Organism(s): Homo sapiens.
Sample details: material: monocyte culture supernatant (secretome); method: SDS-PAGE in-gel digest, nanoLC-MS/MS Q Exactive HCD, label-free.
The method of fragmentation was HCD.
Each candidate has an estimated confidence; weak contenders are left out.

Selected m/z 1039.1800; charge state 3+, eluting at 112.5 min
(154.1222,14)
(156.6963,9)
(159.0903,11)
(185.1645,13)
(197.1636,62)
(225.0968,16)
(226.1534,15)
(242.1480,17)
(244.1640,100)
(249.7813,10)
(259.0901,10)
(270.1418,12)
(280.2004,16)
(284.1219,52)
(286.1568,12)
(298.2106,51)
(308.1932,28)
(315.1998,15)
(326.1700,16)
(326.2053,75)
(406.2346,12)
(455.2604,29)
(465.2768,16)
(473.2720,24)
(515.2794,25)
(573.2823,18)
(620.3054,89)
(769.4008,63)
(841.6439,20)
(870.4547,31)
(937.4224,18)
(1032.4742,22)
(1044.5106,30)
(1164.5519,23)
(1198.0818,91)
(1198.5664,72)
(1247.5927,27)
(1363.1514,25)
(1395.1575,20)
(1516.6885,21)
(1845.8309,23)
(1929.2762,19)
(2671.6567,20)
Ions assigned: 244.1640 [y2 +PK], 315.1998 [y3 +A], 573.2823 [y5 +EE], 769.4008 [y7 +PV], 870.4547 [y8 +T], 1044.5106 [y18²⁺], 1198.0818 [y21²⁺ +GSY], 1247.5927 [y22²⁺ +V], 226.1534 [y2-H2O], 1164.5519 [b11-H2O], 326.1700 [int. PVE]
Possible identities: {"[+43.0058]-KATFMVGSYGPRPEEYEFLTPVEEAPK": "probable, 90%"}
Formula: C142H211N33O44S; Theoretical neutral mass: 3114.5008 Da; Precursor error: +5.6 ppm; Bond coverage: 8 of 26; Neutral mass: 3114.518 Da